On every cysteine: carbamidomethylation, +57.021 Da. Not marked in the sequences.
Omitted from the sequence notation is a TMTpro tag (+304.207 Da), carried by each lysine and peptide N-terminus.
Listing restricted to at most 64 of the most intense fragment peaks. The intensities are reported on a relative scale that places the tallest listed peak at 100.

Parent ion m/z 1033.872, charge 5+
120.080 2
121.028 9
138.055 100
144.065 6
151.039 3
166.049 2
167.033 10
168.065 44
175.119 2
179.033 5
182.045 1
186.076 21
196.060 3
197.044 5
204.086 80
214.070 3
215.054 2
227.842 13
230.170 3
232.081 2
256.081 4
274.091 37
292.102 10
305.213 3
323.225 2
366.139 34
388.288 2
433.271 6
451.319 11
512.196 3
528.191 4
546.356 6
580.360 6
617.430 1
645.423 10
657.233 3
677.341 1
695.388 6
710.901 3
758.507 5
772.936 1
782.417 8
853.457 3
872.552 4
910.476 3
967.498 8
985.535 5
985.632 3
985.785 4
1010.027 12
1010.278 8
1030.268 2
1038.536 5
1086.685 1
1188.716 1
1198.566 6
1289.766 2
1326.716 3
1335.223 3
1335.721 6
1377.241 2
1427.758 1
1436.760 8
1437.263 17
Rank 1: QLVLNLTGNTLCAGGASDEK, glycosylated (about 2496 Da of glycan, composition uncertain) (90%)
Observed mass: 5164.324 Da
Assigned peaks:
138.055 HexNAc fragment
204.086 HexNAc
168.065 HexNAc-2H2O
274.091 NeuAc-H2O
366.139 HexHexNAc
186.076 HexNAc-H2O
1437.263 Y1++ 13C
451.319 y1
292.102 NeuAc
645.423 b3
1436.760 Y1++
967.498 y7
782.417 y4
695.388 y3
1335.721 Y0++ 13C
580.360 y2
546.356 b2
144.065 HexNAc fragment
433.271 b1
1198.566 y9
758.507 b4
1038.536 y8
872.552 b5
528.191 Hex2HexNAc
985.632 b6
910.476 y6
657.233 HexHexNAcNeuAc
305.213 cleaved tag
853.457 y5
1335.223 Y0++
1086.685 b7
617.430 a3

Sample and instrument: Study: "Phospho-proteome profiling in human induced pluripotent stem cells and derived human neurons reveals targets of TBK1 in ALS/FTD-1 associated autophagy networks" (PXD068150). The sample derives from Homo sapiens. Protein digestion was performed with trypsin. Precursor fragmentation: HCD.